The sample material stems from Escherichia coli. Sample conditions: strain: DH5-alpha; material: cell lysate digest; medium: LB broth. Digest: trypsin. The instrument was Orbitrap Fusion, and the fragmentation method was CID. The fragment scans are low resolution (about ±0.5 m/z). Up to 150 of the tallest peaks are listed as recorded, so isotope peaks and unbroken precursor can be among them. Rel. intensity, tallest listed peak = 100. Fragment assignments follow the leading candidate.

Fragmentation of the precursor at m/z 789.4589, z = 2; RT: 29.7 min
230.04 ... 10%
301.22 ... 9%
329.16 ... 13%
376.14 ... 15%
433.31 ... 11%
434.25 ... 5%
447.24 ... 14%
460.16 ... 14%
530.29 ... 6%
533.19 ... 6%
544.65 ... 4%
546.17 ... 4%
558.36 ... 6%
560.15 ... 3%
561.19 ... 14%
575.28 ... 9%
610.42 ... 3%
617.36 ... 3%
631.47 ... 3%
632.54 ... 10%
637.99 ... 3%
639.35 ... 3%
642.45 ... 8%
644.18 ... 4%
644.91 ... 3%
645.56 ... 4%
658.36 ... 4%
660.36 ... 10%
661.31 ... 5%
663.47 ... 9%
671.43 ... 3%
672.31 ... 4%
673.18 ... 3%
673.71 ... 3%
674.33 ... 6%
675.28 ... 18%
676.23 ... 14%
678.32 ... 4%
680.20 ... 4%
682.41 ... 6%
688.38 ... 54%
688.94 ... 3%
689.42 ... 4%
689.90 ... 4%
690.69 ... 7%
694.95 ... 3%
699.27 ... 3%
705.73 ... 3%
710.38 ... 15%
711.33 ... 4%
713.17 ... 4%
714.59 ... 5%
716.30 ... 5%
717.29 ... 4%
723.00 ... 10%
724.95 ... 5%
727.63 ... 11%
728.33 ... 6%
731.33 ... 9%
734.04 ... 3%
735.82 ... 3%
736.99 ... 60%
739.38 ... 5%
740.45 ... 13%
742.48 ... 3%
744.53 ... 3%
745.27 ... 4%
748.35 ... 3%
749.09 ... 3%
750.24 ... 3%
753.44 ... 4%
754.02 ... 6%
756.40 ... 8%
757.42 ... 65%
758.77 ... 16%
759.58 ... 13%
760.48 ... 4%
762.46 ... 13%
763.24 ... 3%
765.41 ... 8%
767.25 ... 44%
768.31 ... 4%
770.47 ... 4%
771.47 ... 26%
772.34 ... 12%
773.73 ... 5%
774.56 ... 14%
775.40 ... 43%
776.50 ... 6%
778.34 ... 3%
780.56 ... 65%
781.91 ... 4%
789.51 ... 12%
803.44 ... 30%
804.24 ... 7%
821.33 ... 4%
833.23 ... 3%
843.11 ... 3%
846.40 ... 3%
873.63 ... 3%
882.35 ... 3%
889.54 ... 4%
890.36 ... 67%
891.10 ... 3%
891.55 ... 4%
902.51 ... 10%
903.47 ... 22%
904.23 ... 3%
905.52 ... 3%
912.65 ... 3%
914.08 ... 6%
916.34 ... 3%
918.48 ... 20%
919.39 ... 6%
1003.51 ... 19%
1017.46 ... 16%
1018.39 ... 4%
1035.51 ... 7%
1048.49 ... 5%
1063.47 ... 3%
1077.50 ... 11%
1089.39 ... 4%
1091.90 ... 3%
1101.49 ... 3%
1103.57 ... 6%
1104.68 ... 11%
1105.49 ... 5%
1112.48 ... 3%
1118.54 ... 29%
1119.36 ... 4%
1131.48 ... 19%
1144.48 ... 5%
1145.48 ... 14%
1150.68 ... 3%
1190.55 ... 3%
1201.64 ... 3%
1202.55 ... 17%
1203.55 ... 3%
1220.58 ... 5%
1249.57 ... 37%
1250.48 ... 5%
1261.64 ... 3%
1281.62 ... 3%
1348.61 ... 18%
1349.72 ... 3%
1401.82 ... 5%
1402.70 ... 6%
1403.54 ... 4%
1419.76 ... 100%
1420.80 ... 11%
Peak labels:
m/z 376.14: y1
m/z 447.24: y2
m/z 575.28: y3
m/z 688.38: y4
m/z 803.44: y5
m/z 918.48: y6
m/z 1017.46: y7
m/z 1118.54: y8
m/z 1249.57: y9
m/z 329.16: b1
m/z 460.16: b2
m/z 561.19: b3
m/z 660.36: b4
m/z 775.40: b5
m/z 890.36: b6
m/z 1003.51: b7
m/z 1131.48: b8
m/z 1202.55: b9
m/z 1101.49: y8-NH3
m/z 757.42: b5-H2O
m/z 301.22: a1
m/z 533.19: a3
m/z 780.56: precursor-H2O^2+
m/z 661.31: b4 isotope
m/z 776.50: b5 isotope
m/z 919.39: y6 isotope
m/z 1018.39: y7 isotope
m/z 1119.36: y8 isotope
m/z 1203.55: b9 isotope
m/z 1250.48: y9 isotope
Candidates, best first:
1) (tmt)-VMTVDDLQAK(tmt) - confident
Modifications: a TMT 6/10/11-plex tag on the N-terminus and a TMT 6/10/11-plex tag on K10 | Elemental formula: C63[13C]8H122N14[15N]2O21S | Calculated mass: 1576.8900 Da | Cleavages seen: 9 of 9 | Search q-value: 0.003 | From protein: Transcription termination/antitermination protein NusA (nusA, P0AFF8)